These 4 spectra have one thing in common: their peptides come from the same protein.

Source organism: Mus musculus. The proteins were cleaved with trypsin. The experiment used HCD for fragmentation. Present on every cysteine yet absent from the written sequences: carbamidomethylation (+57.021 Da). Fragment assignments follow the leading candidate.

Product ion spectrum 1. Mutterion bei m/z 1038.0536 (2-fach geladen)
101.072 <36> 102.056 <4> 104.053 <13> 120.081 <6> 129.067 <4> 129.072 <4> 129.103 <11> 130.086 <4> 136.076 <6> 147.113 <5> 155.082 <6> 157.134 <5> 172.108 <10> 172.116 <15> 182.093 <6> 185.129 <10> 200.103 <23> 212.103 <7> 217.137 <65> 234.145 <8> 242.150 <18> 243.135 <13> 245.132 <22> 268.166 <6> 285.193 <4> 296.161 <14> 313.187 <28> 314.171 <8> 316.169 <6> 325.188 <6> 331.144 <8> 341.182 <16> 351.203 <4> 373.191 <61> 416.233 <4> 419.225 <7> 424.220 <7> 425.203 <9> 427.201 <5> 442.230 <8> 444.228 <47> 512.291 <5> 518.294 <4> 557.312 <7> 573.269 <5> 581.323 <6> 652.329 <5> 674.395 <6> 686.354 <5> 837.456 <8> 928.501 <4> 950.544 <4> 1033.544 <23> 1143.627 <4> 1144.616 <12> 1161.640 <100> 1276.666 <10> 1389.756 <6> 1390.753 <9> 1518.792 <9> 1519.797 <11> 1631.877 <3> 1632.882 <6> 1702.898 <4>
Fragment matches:
147.113: y1 +K
234.145: y2 +S
419.225: y4 +GQ
518.294: y5 +V
674.395: y6 +R
837.456: y7 +Y
950.544: y8 +L
1161.640: y10 +PN
581.323: y10²⁺
1276.666: y11 +D
1389.756: y12 +L
1518.792: y13 +E
1631.877: y14 +L
245.132: b2 +MI
373.191: b3 +Q
444.228: b4 +A
557.312: b5 +L
686.354: b6 +E
129.103: y1-H2O
130.086: y1-NH3
1143.627: y10-H2O
1144.616: y10-NH3
427.201: b4-NH3
217.137: a2
416.233: a4
157.134: int(AL-CO)
172.108: int(QA-CO)
185.129: int(AL)
200.103: int(QA)
212.103: int(PN)
242.150: int(IQ)
243.135: int(LE)
296.161: int(ALE-H2O)
313.187: int(IQA)
314.171: int(ALE)
325.188: int(PNL)
442.230: int(QALE)
101.072: immonium Q
102.056: immonium E
104.053: immonium M
136.076: immonium Y
1390.753: y12 M+1
1519.797: y13 M+1
1632.882: y14 M+1
Proposed peptides:
* MIQALELDPNLYRVGQSK, 0.99

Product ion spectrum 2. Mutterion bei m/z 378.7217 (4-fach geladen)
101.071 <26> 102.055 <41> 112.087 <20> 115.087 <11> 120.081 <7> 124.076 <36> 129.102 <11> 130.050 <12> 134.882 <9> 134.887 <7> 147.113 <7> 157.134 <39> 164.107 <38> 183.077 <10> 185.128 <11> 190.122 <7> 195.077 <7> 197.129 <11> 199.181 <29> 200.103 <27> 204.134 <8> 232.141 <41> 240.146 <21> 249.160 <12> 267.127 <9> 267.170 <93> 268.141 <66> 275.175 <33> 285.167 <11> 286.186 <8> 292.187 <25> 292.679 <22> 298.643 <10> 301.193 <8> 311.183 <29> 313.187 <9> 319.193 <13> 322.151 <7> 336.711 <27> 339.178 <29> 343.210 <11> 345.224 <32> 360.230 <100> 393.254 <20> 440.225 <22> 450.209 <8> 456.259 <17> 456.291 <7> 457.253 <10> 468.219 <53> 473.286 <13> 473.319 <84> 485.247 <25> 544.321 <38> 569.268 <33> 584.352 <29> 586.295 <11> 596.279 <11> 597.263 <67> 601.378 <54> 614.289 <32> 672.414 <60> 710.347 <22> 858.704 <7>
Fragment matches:
147.113: y1 +K
473.319: y4 +LGR
601.378: y5 +Q
301.193: y5²⁺
672.414: y6 +A
336.711: y6²⁺
393.254: y7²⁺ +L
343.210: y9³⁺ +EL
285.167: b2 +QR
485.247: b4 +AE
614.289: b5 +E
129.102: y1-H2O
286.186: y2-NH3
456.291: y4-NH3
584.352: y5-NH3
292.679: y5-NH3²⁺
268.141: b2-NH3
339.178: b3-NH3
468.219: b4-NH3
596.279: b5-H2O
597.263: b5-NH3
298.643: b5-H2O²⁺
710.347: b6-NH3
101.071: a1
457.253: a4
586.295: a5
157.134: int(LA-CO)
185.128: int(LA)
200.103: int(AQ)
313.187: int(LAQ)
102.055: immonium E
112.087: immonium R-NH3
Proposed peptides:
* QRAEELLAQLGRK, 0.99

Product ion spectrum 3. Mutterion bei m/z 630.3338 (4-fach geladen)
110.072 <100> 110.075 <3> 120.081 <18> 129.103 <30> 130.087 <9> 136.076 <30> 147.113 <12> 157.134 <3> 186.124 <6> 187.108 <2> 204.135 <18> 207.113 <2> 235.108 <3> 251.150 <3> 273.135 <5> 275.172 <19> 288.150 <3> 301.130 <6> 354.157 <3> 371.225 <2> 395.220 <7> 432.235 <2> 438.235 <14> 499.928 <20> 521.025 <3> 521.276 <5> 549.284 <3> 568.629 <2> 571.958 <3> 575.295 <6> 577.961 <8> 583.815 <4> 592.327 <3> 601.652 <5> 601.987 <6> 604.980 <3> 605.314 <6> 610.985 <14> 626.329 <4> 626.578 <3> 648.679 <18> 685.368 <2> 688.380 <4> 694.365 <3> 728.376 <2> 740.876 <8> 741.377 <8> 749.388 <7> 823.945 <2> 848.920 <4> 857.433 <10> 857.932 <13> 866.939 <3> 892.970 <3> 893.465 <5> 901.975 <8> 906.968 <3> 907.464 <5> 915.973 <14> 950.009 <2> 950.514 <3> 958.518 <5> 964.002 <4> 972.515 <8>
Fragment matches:
147.113: y1 +K
204.135: y2 +G
275.172: y3 +A
438.235: y4 +Y
575.295: y5 +H
288.150: y5²⁺
688.380: y6 +L
432.235: b3 +FQR
592.327: b9²⁺
395.220: b9³⁺
749.388: b12²⁺ +QAD
499.928: b12³⁺
577.961: b14³⁺ +FS
915.973: b15²⁺ +V
610.985: b15³⁺
972.515: b16²⁺ +L
648.679: b16³⁺
694.365: b17³⁺ +H
129.103: y1-H2O
130.087: y1-NH3
186.124: y2-H2O
187.108: y2-NH3
583.815: b9-NH3²⁺
740.876: b12-NH3²⁺
857.433: b14-H2O²⁺
857.932: b14-NH3²⁺
906.968: b15-H2O²⁺
907.464: b15-NH3²⁺
964.002: b16-NH3²⁺
207.113: int(FS-CO)
235.108: int(FS)
251.150: int(LH)
273.135: int(HY-CO)
301.130: int(HY)
110.072: immonium H
120.081: immonium F
136.076: immonium Y
741.377: b12-NH3²⁺ M+1
Proposed peptides:
* FQRPRNLRDQADFSVLHYAGK, 0.99

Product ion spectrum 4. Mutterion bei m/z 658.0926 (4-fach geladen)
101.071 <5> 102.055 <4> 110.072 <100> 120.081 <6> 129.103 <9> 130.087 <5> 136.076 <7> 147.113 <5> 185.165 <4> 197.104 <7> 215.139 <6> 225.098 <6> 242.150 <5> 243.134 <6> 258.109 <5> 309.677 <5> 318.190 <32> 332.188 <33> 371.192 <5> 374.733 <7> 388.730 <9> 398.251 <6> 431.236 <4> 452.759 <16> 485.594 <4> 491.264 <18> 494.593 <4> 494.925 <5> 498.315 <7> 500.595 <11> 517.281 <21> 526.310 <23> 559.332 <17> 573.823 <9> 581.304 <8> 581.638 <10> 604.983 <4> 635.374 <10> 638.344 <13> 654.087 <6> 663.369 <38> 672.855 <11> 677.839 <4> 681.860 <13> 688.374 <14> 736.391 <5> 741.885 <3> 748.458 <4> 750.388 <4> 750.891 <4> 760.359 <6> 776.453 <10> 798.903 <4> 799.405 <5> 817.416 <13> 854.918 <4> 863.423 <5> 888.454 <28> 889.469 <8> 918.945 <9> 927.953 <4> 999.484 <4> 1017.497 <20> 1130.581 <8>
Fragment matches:
147.113: y1 +K
559.332: y5
688.374: y6 +E
817.416: y7 +E
888.454: y8 +A
1017.497: y9 +E
1130.581: y10 +L
677.839: y12²⁺ +SH
798.903: y14²⁺ +LE
863.423: y15²⁺ +E
398.251: b3 +RLQ
526.310: b4 +Q
663.369: b5 +H
332.188: b5²⁺
776.453: b6 +I
388.730: b6²⁺
452.759: b7²⁺ +Q
517.281: b8²⁺ +E
573.823: b9²⁺ +L
638.344: b10²⁺ +E
681.860: b11²⁺ +S
750.388: b12²⁺ +H
500.595: b12³⁺
581.304: b14³⁺ +LE
604.983: b15³⁺ +A
129.103: y1-H2O
130.087: y1-NH3
799.405: y7-H2O
999.484: y9-H2O
854.918: y15-NH3²⁺
918.945: y16-NH3²⁺
672.855: b11-H2O²⁺
498.315: a4
635.374: a5
748.458: a6
197.104: int(SH-CO)
215.139: int(EL-CO)
225.098: int(SH)
242.150: int(LQ)
243.134: int(EL)
258.109: int(QE)
371.192: int(IQE)
101.071: immonium Q
102.055: immonium E
110.072: immonium H
581.638: b14³⁺ M+1
750.891: b12²⁺ M+1
Proposed peptides:
* RLQQHIQELESHLEAEEGARQK, 0.99

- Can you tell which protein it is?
  Myosin-14 (Myh14, Q6URW6).